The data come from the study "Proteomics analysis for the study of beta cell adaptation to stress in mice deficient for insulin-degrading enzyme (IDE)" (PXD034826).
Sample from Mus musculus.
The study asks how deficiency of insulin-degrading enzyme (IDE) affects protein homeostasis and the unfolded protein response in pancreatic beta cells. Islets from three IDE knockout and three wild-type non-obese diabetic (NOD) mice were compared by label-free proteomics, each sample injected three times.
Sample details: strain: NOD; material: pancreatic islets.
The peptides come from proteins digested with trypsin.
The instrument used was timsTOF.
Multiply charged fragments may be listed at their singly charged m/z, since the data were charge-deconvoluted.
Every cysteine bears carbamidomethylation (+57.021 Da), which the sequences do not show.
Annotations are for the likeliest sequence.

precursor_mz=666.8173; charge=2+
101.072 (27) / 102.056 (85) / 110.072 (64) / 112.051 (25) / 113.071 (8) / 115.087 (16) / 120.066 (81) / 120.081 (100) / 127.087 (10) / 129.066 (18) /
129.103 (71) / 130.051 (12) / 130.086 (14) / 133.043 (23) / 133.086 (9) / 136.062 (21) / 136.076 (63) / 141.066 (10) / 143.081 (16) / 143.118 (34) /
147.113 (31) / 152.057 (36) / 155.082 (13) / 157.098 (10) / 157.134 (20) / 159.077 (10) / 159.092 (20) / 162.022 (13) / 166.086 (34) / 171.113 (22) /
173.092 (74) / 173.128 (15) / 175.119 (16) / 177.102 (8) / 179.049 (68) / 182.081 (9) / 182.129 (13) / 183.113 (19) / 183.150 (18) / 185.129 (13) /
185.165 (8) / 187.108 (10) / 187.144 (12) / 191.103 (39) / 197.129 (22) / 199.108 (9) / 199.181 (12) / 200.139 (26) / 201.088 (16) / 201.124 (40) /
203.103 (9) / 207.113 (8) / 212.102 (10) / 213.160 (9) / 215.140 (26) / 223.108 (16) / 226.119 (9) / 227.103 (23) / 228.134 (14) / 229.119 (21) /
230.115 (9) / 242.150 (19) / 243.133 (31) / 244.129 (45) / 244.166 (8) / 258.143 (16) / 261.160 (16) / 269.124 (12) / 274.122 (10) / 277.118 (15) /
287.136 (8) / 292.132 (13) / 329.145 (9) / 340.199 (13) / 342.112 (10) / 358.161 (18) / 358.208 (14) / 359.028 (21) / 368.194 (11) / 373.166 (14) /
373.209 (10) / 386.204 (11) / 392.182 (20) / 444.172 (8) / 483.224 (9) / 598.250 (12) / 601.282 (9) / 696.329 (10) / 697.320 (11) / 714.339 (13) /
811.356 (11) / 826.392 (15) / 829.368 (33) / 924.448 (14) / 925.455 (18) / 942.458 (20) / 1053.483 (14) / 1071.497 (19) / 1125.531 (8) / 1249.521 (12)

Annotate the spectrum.
101.072	a2+
102.056	y1-H2O+
120.066	y1+
129.066	b2+
173.092	y2-H2O+
191.103	y2+
212.102	b3-H2O+
230.115	b3+
244.129	y3-H2O+
258.143	internal-TGV
269.124	b4-H2O+
287.136	b4+
329.145	internal-VDN
358.161	internal-DLE
358.208	a5+
368.194	b5-H2O+
373.166	y4-H2O+
386.204	b5+
444.172	internal-DNVD
483.224	b6-H2O+
598.250	b7-NH3+
601.282	y6-H2O+
696.329	b8-H2O+
697.320	b8-NH3+
714.339	b8+
811.356	b9-H2O+
829.368	b9+
924.448	b10-H2O+
942.458	b10+
1053.483	b11-H2O+
1071.497	b11+

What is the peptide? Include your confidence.
AGTGVDNVDLEAAT (prob. 0.99)

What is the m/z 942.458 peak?
The ion at m/z 942.458 is b10+, corresponding to the first 10 residues (AGTGVDNVDL), charge 1+.

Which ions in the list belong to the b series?
b2, b3, b4, b5, b8, b9, b10 and b11.